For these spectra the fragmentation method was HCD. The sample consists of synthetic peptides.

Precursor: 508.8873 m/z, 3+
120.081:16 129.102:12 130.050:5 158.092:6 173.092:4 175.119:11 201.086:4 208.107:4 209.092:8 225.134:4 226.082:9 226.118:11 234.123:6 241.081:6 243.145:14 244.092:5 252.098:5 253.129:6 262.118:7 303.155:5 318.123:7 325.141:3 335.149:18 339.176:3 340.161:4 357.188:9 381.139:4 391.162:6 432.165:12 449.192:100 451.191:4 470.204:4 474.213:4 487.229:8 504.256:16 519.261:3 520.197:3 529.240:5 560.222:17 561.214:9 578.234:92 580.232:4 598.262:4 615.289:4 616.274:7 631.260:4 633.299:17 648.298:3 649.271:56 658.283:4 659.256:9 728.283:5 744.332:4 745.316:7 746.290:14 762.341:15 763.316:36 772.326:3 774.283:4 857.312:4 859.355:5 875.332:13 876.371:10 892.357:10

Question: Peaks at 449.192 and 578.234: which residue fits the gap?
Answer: The gap comes to 129.042. The residue that fits is glutamate (E), residue mass 129.043.

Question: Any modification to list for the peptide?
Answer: Yes; carbamidomethylation on C11.

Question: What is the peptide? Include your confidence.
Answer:
1. NKNFEENAENC[Carbamidomethyl]R (confidence 0.98)

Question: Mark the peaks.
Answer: imm F at 120.08, y_1-NH3 at 158.09, internal AE-CO at 173.09, y_1 at 175.12, internal AE at 201.09, b_2-H2O at 225.13, internal EN-H2O at 226.08, b_2-NH3 at 226.12, internal NF-CO at 234.12, b_2 at 243.15, internal EN at 244.09, internal NF at 262.12, y_2-NH3 at 318.12, y_5++ at 325.14, y_2 at 335.15, b_3-H2O at 339.18, b_3-NH3 at 340.16, b_3 at 357.19, internal NFE at 391.16, y_3-NH3 at 432.17, y_3 at 449.19, b_8++ at 474.21, b_4-NH3 at 487.23, b_4 at 504.26, y_4-H2O at 560.22, y_4 at 578.23, b_5-H2O at 615.29, b_5-NH3 at 616.27, y_5-H2O at 631.26, b_5 at 633.30, y_5 at 649.27, b_6-H2O at 744.33, b_6-NH3 at 745.32, y_6-NH3 at 746.29, b_6 at 762.34, y_6 at 763.32, b_7-NH3 at 859.36, y_7-NH3 at 875.33, y_7 at 892.36

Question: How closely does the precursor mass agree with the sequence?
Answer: The calculated m/z comes out at 508.8880, for an error of -1.5 ppm.